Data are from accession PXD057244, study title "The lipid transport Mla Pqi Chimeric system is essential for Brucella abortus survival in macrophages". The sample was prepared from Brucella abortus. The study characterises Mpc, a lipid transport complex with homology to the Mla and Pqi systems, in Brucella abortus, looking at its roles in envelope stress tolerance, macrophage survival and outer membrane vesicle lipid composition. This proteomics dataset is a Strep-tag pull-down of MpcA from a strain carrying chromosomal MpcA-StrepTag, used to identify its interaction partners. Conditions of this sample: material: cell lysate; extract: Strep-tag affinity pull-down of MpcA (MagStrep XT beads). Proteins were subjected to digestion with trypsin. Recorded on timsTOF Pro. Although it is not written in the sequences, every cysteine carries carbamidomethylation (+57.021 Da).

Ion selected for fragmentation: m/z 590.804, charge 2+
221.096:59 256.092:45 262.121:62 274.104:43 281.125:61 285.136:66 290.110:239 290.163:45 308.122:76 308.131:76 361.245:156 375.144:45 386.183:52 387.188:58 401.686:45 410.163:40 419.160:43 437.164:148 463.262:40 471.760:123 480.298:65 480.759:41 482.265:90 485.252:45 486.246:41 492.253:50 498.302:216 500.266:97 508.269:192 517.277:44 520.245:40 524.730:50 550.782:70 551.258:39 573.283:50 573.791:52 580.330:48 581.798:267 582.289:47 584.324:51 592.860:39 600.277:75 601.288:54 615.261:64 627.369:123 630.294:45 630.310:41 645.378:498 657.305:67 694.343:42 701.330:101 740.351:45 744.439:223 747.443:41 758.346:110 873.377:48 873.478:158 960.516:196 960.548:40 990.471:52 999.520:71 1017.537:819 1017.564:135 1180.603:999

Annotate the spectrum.
y3+ (361.245) | y4+ (498.302) | y5+ (645.378) | y6+ (744.439) | y7+ (873.478) | y8+ (960.516) | y8++ (480.759) | y9+ (1017.537) | b2+ (221.096) | b3+ (308.122) | b4+ (437.164) | y4-H2O+ (480.298) | y5-H2O+ (627.369) | y8-H2O++ (471.760) | y9-H2O+ (999.520) | y9-H2O++ (500.266) | b3-H2O+ (290.110) | b4-H2O+ (419.160) | b7-H2O++ (401.686) | p-H2O++ (581.798) | p-NH3++ (582.289) | p+ (1180.603) | int GSE-H2O (256.092) | int GSE (274.104) | int FH (285.136) | int FHT (386.183) | int VFHT (485.252)

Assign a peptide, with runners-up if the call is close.
1) YGSEVFHTLK - confident, 99%

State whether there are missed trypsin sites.
Missed cleavages: none.

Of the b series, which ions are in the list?
b2, b3 and b4.